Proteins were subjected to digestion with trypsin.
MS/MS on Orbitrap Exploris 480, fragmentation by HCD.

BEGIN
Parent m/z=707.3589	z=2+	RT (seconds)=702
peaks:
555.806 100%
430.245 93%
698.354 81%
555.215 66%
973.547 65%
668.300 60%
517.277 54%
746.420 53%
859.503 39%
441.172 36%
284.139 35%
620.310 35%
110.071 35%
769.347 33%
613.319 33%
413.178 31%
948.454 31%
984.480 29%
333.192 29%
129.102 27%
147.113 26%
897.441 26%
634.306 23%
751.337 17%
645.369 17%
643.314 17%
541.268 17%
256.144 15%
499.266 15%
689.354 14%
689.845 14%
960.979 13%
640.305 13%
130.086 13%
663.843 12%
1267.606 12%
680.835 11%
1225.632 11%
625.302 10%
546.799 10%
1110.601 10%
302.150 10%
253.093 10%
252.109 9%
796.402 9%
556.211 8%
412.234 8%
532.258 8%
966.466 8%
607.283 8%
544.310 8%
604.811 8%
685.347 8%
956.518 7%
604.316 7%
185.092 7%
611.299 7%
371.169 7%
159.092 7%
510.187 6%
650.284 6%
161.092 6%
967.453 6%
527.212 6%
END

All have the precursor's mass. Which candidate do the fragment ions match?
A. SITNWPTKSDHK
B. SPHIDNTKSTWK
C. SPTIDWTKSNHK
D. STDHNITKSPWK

D, sequence STDHNITKSPWK. Matches (b and y ions) = 4 for A, 7 for B, 5 for C and 22 for D.

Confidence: very high
Ions assigned: 110.071 is immonium H, 129.102 is y1-H2O, 130.086 is y1-NH3, 147.113 is y1, 159.092 is immonium W, 161.092 is a2, 185.092 is int SP, 252.109 is int HN, 253.093 is int DH, 256.144 is int PW-CO, 284.139 is int PW, 333.192 is y2, 371.169 is int SPW, 412.234 is y3-H2O, 413.178 is a4, 430.245 is y3, 441.172 is b4, 499.266 is y4-H2O, 517.277 is y4, 532.258 is b10-H2O++, 541.268 is b10++, 546.799 is y9-H2O++, 555.215 is b5, 555.806 is y9++, 604.316 is y10-H2O++, 604.811 is y10-NH3++, 613.319 is y10++, 625.302 is b11-H2O++, 634.306 is b11++, 640.305 is a6, 645.369 is y5, 650.284 is b6-H2O, 663.843 is y11++, 668.300 is b6, 698.354 is precursor-H2O++, 746.420 is y6, 751.337 is b7-H2O, 769.347 is b7, 859.503 is y7, 897.441 is b8, 956.518 is y8-NH3, 966.466 is b9-H2O, 967.453 is b9-NH3, 973.547 is y8, 984.480 is b9, 1110.601 is y9, 1225.632 is y10, 1267.606 is b11